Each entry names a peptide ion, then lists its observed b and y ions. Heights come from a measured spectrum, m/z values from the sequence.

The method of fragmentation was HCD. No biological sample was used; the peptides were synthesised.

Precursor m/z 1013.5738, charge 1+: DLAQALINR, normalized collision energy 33
175.119	340	y(1)
229.118	138	b(2)
289.162	99	y(2)
300.155	162	b(3)
402.246	70	y(3)
428.214	241	b(4)
499.251	696	b(5)
515.330	74	y(4)
586.367	81	y(5)
612.335	333	b(6)
714.426	42	y(6)
725.419	62	b(7)
785.463	58	y(7)
839.462	9	b(8)
898.547	999	y(8)

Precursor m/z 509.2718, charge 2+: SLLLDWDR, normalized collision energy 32
175.119	212	y(1)
201.123	816	b(2)
290.146	42	y(2)
314.207	247	b(3)
352.672	7	y(5)++
409.214	21	y(6)++
427.292	8	b(4)
476.225	468	y(3)
591.252	803	y(4)
704.336	999	y(5)
817.420	979	y(6)
930.504	7	y(7)

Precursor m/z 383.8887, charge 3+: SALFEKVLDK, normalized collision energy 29
147.113	594	y(1)
159.076	778	b(2)
262.140	539	y(2)
272.160	82	b(3)
375.224	629	y(3)
439.753	999	y(7)++
474.292	540	y(4)
496.295	577	y(8)++
531.813	93	y(9)++
602.387	629	y(5)
731.430	947	y(6)
878.498	873	y(7)

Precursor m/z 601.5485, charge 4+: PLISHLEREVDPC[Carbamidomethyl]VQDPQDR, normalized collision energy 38
175.119	193	y(1)
211.144	214	b(2)
258.132	90	y(4)++
274.663	13	b(5)++
290.146	36	y(2)
324.228	45	b(3)
411.260	26	b(4)
418.204	51	y(3)
430.566	116	b(11)+++
462.917	23	b(12)+++
473.777	11	b(8)++
515.257	999	y(4)
516.261	246	b(13)+++
538.298	79	b(9)++
548.319	35	b(5)
587.833	43	b(10)++
630.284	135	y(5)
645.346	494	b(11)++
661.403	11	b(6)
693.872	41	b(12)++
758.343	144	y(6)
773.888	52	b(13)++
790.446	15	b(7)
857.411	47	y(7)
1174.658	24	b(10)
1289.685	72	b(11)

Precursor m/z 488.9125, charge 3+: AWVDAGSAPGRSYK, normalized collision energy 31
147.113	106	y(1)
258.124	961	b(2)
310.176	22	y(2)
354.195	224	y(6)++
357.192	24	b(3)
389.714	91	y(7)++
397.208	20	y(3)
433.230	73	y(8)++
461.741	282	y(9)++
472.219	8	b(4)
497.259	611	y(10)++
543.256	7	b(5)
553.309	6	y(4)
554.773	769	y(11)++
600.278	6	b(6)
604.307	926	y(12)++
610.331	58	y(5)
687.310	7	b(7)
697.347	53	y(13)++
707.383	999	y(6)
778.421	249	y(7)
865.453	148	y(8)
922.474	238	y(9)
993.511	152	y(10)
1108.538	90	y(11)

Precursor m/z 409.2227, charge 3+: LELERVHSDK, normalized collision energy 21
147.113	32	y(1)
243.134	177	b(2)
243.619	6	y(4)++
262.140	8	y(2)
321.184	4	b(5)++
349.172	27	y(3)
356.218	7	b(3)
371.204	21	y(6)++
435.725	86	y(7)++
439.248	10	b(7)++
486.231	12	y(4)
492.267	999	y(8)++
540.278	39	b(9)++
556.788	621	y(9)++
585.299	5	y(5)
740.430	5	b(6)
741.400	3	y(6)
870.443	3	y(7)

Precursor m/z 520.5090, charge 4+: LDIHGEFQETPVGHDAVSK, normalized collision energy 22
147.113	9	y(1)
229.118	18	b(2)
303.831	10	y(9)+++
337.514	6	y(10)+++
406.717	8	y(8)++
423.214	9	y(12)+++
455.243	92	y(9)++
470.730	36	b(8)++
472.237	16	y(13)+++
505.767	58	y(10)++
520.920	999	b(14)+++
535.251	32	b(9)++
570.288	68	y(11)++
585.775	17	b(10)++
617.639	33	y(17)+++
634.318	19	y(12)++
655.982	41	y(18)+++
812.394	13	b(7)
940.452	9	b(8)